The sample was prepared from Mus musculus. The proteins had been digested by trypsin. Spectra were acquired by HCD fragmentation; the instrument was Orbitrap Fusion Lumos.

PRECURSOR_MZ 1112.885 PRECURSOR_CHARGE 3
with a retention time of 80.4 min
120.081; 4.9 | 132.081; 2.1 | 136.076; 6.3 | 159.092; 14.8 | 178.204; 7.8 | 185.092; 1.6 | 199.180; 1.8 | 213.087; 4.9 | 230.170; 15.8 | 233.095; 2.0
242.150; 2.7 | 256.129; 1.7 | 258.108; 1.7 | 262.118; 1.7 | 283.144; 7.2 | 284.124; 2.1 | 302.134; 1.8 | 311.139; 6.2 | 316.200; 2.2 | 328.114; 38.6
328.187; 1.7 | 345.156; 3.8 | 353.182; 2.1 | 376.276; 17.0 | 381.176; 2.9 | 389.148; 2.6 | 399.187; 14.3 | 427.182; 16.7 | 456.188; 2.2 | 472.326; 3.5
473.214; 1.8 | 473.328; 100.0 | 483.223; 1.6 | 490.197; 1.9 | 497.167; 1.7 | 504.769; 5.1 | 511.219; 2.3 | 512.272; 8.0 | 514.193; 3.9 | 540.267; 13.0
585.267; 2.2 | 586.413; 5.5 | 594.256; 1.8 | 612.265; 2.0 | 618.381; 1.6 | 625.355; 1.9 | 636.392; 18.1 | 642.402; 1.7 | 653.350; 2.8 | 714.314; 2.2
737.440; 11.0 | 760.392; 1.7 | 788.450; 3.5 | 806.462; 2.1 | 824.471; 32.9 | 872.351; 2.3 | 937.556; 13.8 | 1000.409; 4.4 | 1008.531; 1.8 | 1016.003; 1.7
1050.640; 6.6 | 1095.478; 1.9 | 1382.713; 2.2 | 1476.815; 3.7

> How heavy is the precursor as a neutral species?
Result 3335.633 Da; calc: (m/z − 1.00728) × 3.

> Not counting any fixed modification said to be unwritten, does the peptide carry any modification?
Yes, this peptide has a TMT 6/10/11-plex tag on K26.

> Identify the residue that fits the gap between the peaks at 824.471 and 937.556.
They sit 113.085 apart, and that matches leucine or isoleucine (L/I) (residue mass 113.084).

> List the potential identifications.
1. YFAETMEQLQNFTAWPDDVLISTYPK[TMT6plex], probability 0.99

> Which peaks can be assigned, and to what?
473.328  y2
328.114  int(PDD)
824.471  y5
636.392  y3
376.276  y1
427.182  int(PDDV)
230.170  cleaved tag
159.092  imm W
937.556  y6
540.267  int(PDDVL)
737.440  y4
283.144  a2
1050.640  y7
136.076  imm Y
311.139  b2
120.081  imm F
213.087  int(PD)
1000.409  b8
514.193  int(WPDD)
1476.815  y11
653.350  int(PDDVLI)
242.150  int(QL)
389.148  int(MEQ)
511.219  b4
872.351  b7
284.124  int(AET-H2O)
806.462  y5-H2O
612.265  b5
233.095  int(TM)
1095.478  b9-H2O
490.197  int(TMEQ)
302.134  int(AET)
594.256  b5-H2O
262.118  int(NF)
328.187  int(DVL)
258.108  int(EQ)
618.381  y3-H2O
483.223  a4
185.092  int(PD-CO)

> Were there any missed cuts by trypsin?
Zero missed sites.

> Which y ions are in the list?
y1, y2, y3, y4, y5, y6, y7 and y11.